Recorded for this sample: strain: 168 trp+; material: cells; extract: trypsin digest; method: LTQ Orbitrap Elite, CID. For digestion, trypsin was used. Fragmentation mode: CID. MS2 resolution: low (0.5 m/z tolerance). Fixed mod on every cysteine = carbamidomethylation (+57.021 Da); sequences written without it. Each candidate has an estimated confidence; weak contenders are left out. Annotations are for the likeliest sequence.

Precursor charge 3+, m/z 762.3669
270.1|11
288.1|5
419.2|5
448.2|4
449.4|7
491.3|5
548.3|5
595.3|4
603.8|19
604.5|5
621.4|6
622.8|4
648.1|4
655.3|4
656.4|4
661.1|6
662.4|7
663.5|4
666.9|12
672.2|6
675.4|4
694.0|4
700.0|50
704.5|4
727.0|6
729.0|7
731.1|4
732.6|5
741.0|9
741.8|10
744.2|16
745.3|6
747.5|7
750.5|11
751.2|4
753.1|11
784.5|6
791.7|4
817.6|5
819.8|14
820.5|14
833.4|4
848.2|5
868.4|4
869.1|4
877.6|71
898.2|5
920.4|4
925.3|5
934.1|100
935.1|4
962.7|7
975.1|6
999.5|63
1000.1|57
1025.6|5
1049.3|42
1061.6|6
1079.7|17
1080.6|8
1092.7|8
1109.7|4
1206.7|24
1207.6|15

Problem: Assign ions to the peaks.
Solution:
y5 491.3
y7 704.5
y8 833.4
y10 1109.7
y11 1206.7
y11(2+) 603.8
y12(2+) 672.2
y13(2+) 741.0
y14(2+) 784.5
y15(2+) 819.8
y16(2+) 877.6
y17(2+) 934.1
y18(2+) 999.5
y18(3+) 666.9
y19(2+) 1049.3
y19(3+) 700.0
b3 288.1
b4 419.2
b10 1079.7
b12(2+) 662.4
b13(2+) 727.0
b16(2+) 898.2
b3-H2O 270.1
b10+i 1080.6
y11+i 1207.6

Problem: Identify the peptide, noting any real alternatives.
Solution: TSVMIDASHHPFEENVATTAK 99%

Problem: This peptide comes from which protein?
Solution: Probable fructose-bisphosphate aldolase (fbaA, P13243), residues 102 to 122.

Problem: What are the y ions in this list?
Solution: y5, y7, y8, y10, y11, y12, y13, y14, y15, y16, y17, y18 and y19.

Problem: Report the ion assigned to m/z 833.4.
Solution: Assignment for m/z 833.4: y8, i.e. the last 8 residues (ENVATTAK), charge 1+.